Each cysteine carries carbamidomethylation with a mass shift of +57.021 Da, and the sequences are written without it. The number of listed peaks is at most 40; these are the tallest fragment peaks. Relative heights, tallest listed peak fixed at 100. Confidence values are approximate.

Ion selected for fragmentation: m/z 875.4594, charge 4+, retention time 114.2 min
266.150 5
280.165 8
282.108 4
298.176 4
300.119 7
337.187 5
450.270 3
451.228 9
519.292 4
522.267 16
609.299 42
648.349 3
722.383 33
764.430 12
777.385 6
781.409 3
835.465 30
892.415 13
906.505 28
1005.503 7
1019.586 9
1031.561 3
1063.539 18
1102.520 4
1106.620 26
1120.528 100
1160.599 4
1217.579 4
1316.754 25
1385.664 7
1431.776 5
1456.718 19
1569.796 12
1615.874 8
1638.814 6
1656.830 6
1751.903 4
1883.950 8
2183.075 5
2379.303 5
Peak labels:
  451.228 y3
  522.267 y4
  609.299 y5
  722.383 y6
  835.465 y7
  906.505 y8
  1019.586 y9
  1106.620 y10
  1316.754 y12
  1431.776 y13
  1615.874 y15
  2379.303 y23
  781.409 y30⁴⁺
  648.349 b6
  777.385 b7
  892.415 b8
  1005.503 b9
  1120.528 b10
  1217.579 b11
  1385.664 b13
  1456.718 b14
  1569.796 b15
  1656.830 b16
  1883.950 b18
  2183.075 b21
  1102.520 b10-H2O
  1638.814 b16-H2O
  1751.903 b17-H2O
  266.150 int(PPA)
  280.165 int(PIS-H2O)
  282.108 int(PSD-H2O)
  298.176 int(PIS)
  300.119 int(PSD)
  337.187 int(PPAA)
  450.270 int(PPAAL)
What it could be: {"YRGATVEDLDPPAALSLNPSDPISLALLSAFER": "firm, 99%"}
PTMs: none | Formula: C156H248N40O51 | Mass error: +1.2 ppm | Backbone bonds with an ion: 22 of 32 | Protein's organism: Sordaria macrospora | Residues whose order the peaks leave open: Y1-G3, A4-V6, P12-A13, L17-N18, P19-S20, P22-I23, F31-R33

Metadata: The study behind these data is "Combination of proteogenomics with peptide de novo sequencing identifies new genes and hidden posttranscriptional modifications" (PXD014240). The sample was prepared from Sordaria macrospora. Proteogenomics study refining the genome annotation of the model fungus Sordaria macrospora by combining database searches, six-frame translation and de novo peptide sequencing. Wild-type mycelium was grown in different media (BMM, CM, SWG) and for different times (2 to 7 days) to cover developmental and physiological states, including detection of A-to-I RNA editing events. Digestion of the proteins employed trypsin.